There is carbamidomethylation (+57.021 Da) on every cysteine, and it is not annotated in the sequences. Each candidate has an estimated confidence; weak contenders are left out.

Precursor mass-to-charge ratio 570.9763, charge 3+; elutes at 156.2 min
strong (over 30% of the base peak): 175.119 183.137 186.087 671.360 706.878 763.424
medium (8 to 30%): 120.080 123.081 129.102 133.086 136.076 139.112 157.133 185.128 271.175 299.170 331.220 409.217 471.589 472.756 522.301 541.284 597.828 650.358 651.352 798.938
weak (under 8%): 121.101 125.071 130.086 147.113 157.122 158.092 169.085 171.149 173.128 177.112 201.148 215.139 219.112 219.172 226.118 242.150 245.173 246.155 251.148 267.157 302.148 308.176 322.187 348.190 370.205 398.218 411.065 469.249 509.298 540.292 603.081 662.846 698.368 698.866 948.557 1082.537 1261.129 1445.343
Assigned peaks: 175.119 y1, 331.220 y2, 472.756 y7^2, 541.284 y8^2, 597.828 y9^2, 671.360 y10^2, 706.878 y11^2, 471.589 y11^3, 763.424 y12^2, 798.938 y13^2, 186.087 b2, 299.170 b3, 370.205 b4, 662.846 y10-NH3^2, 698.368 y11-NH3^2, 158.092 a2, 271.175 a3, 157.133 AI-CO internal, 185.128 AI internal, 219.112 AF internal, 251.148 LH internal, 322.187 LHA internal, 398.218 FLH internal, 120.080 Imm-F, 698.866 y11-NH3^2 13C
Proposed peptide: (carb)-AAIAFLHALWQDRR
Probability correct: 99%
Mass error: -2.5 ppm; Source protein: Nucleoporin NUP188 (NUP188, Q5SRE5); Species: Homo sapiens

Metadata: The sample was prepared from Homo sapiens. The sample: run type: fraction series; strain: HEK293; material: cells; dose: 1 mg peptide; fraction: 06. Cleavage enzyme: trypsin. How were the ions fragmented? By HCD.